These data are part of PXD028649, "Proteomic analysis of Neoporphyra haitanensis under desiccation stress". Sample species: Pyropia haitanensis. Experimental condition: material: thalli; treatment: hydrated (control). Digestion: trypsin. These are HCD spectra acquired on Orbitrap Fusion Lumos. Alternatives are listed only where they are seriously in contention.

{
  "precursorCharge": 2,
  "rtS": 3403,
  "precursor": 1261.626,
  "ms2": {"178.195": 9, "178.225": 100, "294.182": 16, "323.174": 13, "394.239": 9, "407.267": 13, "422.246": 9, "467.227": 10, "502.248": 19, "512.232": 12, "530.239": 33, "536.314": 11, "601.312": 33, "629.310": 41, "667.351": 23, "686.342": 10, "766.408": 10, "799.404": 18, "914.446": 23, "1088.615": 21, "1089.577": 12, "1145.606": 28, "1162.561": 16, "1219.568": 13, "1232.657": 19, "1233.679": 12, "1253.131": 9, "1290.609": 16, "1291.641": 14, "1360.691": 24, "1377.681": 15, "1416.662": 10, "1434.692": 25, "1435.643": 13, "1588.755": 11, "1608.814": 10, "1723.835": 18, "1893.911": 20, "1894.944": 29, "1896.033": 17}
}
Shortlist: no peptide assigned